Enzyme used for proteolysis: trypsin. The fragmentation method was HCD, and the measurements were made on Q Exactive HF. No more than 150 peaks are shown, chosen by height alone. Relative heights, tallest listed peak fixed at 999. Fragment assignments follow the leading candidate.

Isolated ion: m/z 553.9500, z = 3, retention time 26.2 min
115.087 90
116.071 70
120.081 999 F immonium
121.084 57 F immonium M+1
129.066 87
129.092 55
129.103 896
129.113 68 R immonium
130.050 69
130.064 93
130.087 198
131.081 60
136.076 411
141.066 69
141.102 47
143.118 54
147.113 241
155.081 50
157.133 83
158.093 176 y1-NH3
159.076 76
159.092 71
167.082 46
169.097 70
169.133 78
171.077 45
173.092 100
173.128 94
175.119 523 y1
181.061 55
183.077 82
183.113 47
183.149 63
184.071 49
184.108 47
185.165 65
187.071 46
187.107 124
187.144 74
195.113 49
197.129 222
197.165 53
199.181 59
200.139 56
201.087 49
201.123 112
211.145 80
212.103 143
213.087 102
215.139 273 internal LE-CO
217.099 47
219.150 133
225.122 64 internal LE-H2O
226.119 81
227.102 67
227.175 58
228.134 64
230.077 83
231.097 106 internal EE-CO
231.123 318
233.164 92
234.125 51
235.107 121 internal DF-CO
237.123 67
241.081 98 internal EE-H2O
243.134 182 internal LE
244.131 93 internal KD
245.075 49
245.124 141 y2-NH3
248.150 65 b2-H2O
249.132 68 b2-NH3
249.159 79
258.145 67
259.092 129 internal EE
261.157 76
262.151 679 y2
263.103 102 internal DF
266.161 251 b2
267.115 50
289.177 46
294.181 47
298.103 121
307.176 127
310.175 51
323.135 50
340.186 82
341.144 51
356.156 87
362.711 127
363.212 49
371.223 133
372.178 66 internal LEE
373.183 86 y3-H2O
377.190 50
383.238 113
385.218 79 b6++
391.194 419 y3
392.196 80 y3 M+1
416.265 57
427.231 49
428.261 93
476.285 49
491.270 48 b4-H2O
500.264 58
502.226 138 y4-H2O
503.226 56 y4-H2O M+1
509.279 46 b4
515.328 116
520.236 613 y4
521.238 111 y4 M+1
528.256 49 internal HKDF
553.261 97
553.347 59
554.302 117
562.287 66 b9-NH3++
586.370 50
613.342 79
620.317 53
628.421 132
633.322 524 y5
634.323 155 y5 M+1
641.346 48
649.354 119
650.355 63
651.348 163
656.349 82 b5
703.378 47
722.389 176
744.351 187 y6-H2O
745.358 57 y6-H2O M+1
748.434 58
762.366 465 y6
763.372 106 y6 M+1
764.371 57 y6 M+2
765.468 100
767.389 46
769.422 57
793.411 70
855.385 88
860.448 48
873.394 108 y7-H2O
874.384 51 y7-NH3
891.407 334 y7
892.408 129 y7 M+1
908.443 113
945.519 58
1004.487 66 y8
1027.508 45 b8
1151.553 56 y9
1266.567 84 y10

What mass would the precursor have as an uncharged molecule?
M = (m/z − 1.00728) × 3 = 1658.828 Da.

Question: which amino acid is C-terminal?
R = arginine.

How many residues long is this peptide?
13 residues in total.

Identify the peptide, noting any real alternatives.
1. KHKDFLEELEESR (99%)

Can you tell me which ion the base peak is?
m/z 120.081: F immonium, the immonium ion of phenylalanine.

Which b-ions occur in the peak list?
b2, b4, b5, b6 and b8.

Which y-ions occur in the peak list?
y1, y2, y3, y4, y5, y6, y7, y8, y9 and y10.

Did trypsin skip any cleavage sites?
Missed after K1 and K3; count 2.